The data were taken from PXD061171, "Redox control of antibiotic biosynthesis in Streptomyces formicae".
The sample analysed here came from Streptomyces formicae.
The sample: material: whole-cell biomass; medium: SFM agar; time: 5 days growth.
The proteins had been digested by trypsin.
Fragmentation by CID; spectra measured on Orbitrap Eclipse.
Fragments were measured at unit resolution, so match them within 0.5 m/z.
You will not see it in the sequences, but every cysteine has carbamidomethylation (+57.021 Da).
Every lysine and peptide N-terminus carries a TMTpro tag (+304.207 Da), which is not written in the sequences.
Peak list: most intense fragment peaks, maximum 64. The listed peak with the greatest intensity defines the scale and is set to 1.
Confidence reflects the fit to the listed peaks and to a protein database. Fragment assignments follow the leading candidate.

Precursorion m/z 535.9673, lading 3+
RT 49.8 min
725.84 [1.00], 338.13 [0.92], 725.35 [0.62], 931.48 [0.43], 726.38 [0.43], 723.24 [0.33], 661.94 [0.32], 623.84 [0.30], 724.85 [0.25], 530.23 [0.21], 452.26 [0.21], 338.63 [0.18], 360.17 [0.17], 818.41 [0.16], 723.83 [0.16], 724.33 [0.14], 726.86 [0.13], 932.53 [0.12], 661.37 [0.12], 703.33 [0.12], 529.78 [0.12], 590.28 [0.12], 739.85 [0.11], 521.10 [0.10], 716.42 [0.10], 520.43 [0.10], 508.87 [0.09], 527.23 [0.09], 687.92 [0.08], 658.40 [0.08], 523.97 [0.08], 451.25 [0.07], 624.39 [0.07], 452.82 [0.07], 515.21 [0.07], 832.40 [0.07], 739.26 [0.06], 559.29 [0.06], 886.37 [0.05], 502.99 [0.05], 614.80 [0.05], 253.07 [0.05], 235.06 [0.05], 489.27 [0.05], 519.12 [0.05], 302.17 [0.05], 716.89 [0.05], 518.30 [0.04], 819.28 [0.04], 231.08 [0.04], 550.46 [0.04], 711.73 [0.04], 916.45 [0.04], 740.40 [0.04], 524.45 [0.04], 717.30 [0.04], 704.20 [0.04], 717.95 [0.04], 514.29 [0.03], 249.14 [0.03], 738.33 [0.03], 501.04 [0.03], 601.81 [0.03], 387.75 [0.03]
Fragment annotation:
m/z 360.17: y3
m/z 489.27: y4
m/z 590.28: y5
m/z 703.33: y6
m/z 832.40: y7
m/z 931.48: y8
m/z 523.97: y9(2+)
m/z 338.13: b3(2+)
m/z 452.26: b5(2+)
m/z 508.87: b6(2+)
m/z 559.29: b7(2+)
m/z 623.84: b8(2+)
m/z 687.92: b9(2+)
m/z 716.42: b10(2+)
m/z 658.40: b3-NH3
m/z 530.23: prec-H2O(3+)
m/z 704.20: y6 isotope
m/z 932.53: y8 isotope
Peptide call: RVDVELTEQGR - confident
Molecular formula: C61[13C]7H117N19[15N]2O23 | Calculated monoisotopic mass: 1604.8807 Da | Explained intensity: 36% | Bonds covered: 9 of 10 | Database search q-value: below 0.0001 | Protein match: Transcriptional regulator, MarR family (KY5_4955, A0A291QEU4) | Residues: 126-136 | Organism: Streptomyces formicae | Neutral mass: 1604.880 Da | Order not fixed by the main ion series: R1-V2